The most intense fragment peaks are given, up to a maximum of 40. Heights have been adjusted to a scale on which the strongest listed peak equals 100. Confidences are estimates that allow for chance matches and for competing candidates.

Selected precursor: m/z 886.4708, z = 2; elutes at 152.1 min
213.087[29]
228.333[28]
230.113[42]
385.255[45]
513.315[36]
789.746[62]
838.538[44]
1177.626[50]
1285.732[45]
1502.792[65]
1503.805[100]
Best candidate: TQQEGFNEVLIQPLR
How sure: fairly high
PTMs: none | Chemical formula: C78H126N22O25 | Bond coverage: 5 of 14 | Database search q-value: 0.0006 | From protein: Uncharacterized protein (THAPS_38207, B5YLP6) | Residues: 2-16 | Observed mass: 1770.927 Da | Order not fixed by the main ion series: T1-Q2, Q3-E4, G5-E8, V9-I11, P13-R15
Matched peaks:
| m/z | ion |
|---|---|
| 385.255 | y3 |
| 513.315 | y4 |
| 838.538 | y7 |
| 1285.732 | y11 |
| 230.113 | b2 |
| 213.087 | b2-NH3 |

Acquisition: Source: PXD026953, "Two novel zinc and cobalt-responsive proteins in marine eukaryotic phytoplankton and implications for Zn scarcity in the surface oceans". The sample: organism: Thalassiosira pseudonana; strain: CCMP1335; material: whole cells; treatment: zinc added (no cobalt); time: log phase; medium: EDTA-buffered trace metal seawater medium. Cleavage enzyme: trypsin. For these measurements the instrument was Q Exactive.